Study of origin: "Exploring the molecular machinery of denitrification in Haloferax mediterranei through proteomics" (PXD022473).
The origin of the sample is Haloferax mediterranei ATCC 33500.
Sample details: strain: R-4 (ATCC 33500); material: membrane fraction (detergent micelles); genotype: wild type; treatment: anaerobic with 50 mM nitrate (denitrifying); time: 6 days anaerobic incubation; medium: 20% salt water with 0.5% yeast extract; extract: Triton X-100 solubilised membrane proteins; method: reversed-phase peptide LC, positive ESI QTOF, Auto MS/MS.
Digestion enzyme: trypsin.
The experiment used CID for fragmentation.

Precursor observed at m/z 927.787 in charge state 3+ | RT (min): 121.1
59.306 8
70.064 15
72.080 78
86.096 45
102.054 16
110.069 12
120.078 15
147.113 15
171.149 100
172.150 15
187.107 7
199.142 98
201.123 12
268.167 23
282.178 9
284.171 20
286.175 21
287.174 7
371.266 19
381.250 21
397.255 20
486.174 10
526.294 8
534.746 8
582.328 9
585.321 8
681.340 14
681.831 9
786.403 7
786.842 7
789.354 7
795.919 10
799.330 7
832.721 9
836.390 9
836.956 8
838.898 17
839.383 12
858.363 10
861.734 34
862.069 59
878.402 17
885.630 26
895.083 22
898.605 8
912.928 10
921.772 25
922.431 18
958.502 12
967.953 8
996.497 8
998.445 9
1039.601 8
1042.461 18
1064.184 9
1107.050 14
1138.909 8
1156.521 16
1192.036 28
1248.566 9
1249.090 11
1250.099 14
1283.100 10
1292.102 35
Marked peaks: 147.113 -> y1; 284.171 -> y2; 397.255 -> y3; 526.294 -> y4; 958.502 -> y8; 1042.461 -> y17 2+; 1156.521 -> y19 2+; 1192.036 -> y20 2+; 1248.566 -> y21 2+; 832.721 -> y21 3+; 1292.102 -> y22 2+; 861.734 -> y22 3+; 199.142 -> b2; 286.175 -> b3; 585.321 -> b6; 996.497 -> b9; 681.340 -> b12 2+; 838.898 -> b15 2+; 998.445 -> b18 2+; 1283.100 -> y22-H2O 2+; 268.167 -> b3-H2O; 381.250 -> b4-H2O; 171.149 -> a2; 921.772 -> precursor-H2O 3+; 187.107 -> internal-VS; 201.123 -> internal-SL; 72.080 -> imm V; 86.096 -> imm L/I; 102.054 -> imm E; 110.069 -> imm H; 120.078 -> imm F; 862.069 -> y22 3+ iso1
Best candidate: VVSLADIFEHVEGEEFGDFIELHK with a sodium ion in place of a proton (+21.982 Da); the site is not settled (90%)
Protein match: Uncharacterized protein (HFX_2807, I3R8C0)
Taxon: Haloferax mediterranei
Observed mass: 2780.339 Da